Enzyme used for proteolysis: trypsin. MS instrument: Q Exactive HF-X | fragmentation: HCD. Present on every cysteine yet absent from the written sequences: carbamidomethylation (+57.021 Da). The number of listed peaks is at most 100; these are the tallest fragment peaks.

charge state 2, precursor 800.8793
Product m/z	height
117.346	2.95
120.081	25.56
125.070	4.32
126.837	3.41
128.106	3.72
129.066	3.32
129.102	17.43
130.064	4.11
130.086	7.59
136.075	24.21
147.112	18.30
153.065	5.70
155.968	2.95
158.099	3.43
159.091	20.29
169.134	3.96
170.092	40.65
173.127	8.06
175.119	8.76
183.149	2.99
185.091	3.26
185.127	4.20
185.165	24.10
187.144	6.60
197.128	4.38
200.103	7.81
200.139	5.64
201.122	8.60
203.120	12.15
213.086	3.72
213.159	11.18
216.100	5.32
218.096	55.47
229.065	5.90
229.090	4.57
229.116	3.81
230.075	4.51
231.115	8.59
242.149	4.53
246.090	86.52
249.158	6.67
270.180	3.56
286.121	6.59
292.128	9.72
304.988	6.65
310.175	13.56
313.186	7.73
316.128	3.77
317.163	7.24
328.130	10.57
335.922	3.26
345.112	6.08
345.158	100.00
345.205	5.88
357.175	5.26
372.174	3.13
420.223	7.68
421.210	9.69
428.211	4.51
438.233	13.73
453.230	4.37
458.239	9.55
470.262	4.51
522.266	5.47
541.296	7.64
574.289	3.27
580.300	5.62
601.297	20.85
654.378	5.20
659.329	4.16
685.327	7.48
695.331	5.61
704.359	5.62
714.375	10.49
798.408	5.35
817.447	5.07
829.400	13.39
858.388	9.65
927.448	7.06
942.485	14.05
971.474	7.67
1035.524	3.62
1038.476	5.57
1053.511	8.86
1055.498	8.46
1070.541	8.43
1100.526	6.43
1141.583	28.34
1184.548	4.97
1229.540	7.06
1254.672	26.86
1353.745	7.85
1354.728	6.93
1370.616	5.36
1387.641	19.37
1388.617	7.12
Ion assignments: 120.08 -> F immonium, 129.10 -> y_1-H2O, 130.09 -> y_1-NH3, 136.08 -> Y immonium, 147.11 -> y_1, 159.09 -> W immonium, 203.12 -> a_2, 231.12 -> b_2, 522.27 -> y_4, 685.33 -> y_5, 798.41 -> y_6, 927.45 -> y_7, 1038.48 -> y_8-NH3, 1055.50 -> y_8, 1184.55 -> y_9, 1370.62 -> y_10
Peptide: MVWEQEIYNNFK
Probability: 99%
PTMs: none
Chemical formula: C74H105N17O21S
Calculated monoisotopic mass: 1599.7392 Da
Error: +3.0 ppm
Cleavages seen: 8 of 11
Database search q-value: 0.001
Measured neutral mass: 1599.744 Da
Order taken from the database: M1-V2, N9-F11
Further peaks fit a co-eluting peptide: NMVIAQIDLYQYK (2+), giving 246.09 -> b_2, 310.18 -> y_2, 345.16 -> b_3, 438.23 -> y_3, 458.24 -> b_4, 601.30 -> y_4, 714.38 -> y_5, 829.40 -> y_6, 942.49 -> y_7, 1070.54 -> y_8, 1141.58 -> y_9, 1254.67 -> y_10